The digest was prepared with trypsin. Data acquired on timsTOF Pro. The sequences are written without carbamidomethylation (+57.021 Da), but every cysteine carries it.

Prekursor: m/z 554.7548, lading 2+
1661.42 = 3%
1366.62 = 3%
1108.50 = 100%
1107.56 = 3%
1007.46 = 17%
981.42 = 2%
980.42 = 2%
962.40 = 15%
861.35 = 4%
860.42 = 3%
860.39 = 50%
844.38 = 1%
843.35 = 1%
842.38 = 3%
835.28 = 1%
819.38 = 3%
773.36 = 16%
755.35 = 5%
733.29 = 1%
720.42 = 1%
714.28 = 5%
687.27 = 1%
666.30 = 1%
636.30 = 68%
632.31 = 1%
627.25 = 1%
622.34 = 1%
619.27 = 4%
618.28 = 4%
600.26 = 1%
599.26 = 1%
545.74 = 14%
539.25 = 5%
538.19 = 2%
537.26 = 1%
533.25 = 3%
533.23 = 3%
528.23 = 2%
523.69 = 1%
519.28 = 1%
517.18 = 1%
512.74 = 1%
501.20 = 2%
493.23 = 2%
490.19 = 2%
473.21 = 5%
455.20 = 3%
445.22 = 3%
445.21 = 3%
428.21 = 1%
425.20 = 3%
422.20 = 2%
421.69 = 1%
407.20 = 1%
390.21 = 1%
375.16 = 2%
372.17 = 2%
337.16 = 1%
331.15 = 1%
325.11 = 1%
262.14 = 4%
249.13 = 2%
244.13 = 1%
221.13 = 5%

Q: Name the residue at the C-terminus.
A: It is lysine (K).

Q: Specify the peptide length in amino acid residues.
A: The peptide is 9 residues long.

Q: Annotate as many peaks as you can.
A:
a2 221.13
y2-H2O 244.13
y2 262.14
FSH internal 372.17
PNY internal 375.16
y7-H2O²⁺ 421.69
y3 425.20
a4 445.22
b4-H2O 455.20
b4 473.21
PNYD internal 490.19
y4 539.25
p-H2O²⁺ 545.74
y5-H2O 618.28
y5-NH3 619.27
y5 636.30
b6-H2O 666.30
y6-H2O 755.35
y6 773.36
y7-H2O 842.38
y7 860.39
b8 962.40
y8 1007.46
p 1108.50

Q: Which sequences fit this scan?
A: TFSHPNYDK, probability 99%

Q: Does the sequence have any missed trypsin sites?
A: There are none.

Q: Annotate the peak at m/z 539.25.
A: m/z 539.25 corresponds to y4, i.e. the last 4 residues (NYDK), charge 1+.

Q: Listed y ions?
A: y2, y3, y4, y5, y6, y7 and y8.

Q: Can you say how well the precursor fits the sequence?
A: The deviation from the calculated m/z of 554.7565 is -3.1 ppm.